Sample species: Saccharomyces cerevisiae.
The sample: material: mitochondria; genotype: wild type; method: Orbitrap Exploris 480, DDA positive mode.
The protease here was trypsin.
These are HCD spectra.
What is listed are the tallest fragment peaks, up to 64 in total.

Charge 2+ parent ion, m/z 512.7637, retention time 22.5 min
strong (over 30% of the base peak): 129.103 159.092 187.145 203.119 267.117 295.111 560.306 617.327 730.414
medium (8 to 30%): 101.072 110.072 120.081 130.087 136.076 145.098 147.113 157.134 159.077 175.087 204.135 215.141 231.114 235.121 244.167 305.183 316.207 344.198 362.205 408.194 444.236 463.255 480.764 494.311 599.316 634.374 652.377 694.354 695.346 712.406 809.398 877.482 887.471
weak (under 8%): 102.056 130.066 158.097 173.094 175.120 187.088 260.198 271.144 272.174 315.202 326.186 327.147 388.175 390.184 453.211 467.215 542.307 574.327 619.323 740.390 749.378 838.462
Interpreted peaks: 120.081 is F immonium, 129.103 is y1-H2O, 130.087 is y1-NH3, 147.113 is y1, 159.077 is int TG, 204.135 is y2, 231.114 is b2-CH4SO, 267.117 is a2, 295.111 is b2, 305.183 is y3, 344.198 is y4-H2O, 362.205 is y4, 390.184 is b3-H2O, 408.194 is b3, 463.255 is y5, 480.764 is precursor-CH4SO^2, 560.306 is y6, 599.316 is y7-H2O, 617.327 is y7, 712.406 is y8-H2O, 730.414 is y8, 877.482 is y9
Potential peptides:
#1 M(ox)FLGPTGTGK - 99%
Modifications: oxidation on M1
Precursor error: +6.8 ppm
Explained intensity: 51%
Cleavages seen: 9 of 9
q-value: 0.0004
Taxon: Saccharomyces cerevisiae
Measured neutral mass: 1023.513 Da
Cleavage: one end was not made by the enzyme